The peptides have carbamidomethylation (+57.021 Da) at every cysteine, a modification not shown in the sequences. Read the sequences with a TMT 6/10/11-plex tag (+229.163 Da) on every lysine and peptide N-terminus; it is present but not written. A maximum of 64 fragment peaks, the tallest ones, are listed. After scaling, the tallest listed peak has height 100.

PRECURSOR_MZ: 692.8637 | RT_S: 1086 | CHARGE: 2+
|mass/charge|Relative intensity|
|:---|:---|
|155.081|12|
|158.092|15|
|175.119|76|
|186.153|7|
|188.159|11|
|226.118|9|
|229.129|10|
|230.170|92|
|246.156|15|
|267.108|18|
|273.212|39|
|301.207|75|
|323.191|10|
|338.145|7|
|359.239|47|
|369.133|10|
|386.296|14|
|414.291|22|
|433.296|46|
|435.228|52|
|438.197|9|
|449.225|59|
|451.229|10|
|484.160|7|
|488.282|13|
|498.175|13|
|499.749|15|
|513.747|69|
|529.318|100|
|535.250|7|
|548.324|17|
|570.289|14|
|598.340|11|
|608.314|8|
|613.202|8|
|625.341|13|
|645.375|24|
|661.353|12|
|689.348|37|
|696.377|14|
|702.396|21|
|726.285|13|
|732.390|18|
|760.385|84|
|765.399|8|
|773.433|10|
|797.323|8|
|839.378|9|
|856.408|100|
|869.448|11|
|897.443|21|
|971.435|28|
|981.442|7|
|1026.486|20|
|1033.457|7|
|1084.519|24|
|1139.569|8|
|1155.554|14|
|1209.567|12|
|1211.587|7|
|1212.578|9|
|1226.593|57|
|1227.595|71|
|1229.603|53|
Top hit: AIDCAHELAR (0.99)
Monoisotopic mass: 1383.7132 Da
Matched intensity: 68%
Cleavages seen: 9 of 9
Measured neutral mass: 1383.713 Da
Ion assignments: y1 (175.12), y2 (246.16), y3 (359.24), y4 (488.28), y5 (625.34), y6 (696.38), y7 (856.41), y8 (971.44), y9 (1084.52), b1 (301.21), b2 (414.29), b3 (529.32), b4 (689.35), b5 (760.39), b6 (897.44), b6²⁺ (449.23), b7 (1026.49), b7²⁺ (513.75), b8 (1139.57), b8²⁺ (570.29), y1-NH3 (158.09), y2-NH3 (229.13), y5-NH3 (608.31), y7-NH3 (839.38), a1 (273.21), a2 (386.30), a4 (661.35), a5 (732.39), a6 (869.45), int. HE (267.11), int. AHE (338.15), int. CAH (369.13), int. AHEL (451.23), int. DCAH (484.16), int. CAHE (498.18), tag ion (230.17)

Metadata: The sample was prepared from Haliotis discus hannai. Sample conditions: run type: fraction series; material: cerebral ganglion; time of day: 00:00 (group D) and 12:00 (group L) mixed in TMT set. Digestion: trypsin. Spectra from LTQ FT, fragmentation method HCD.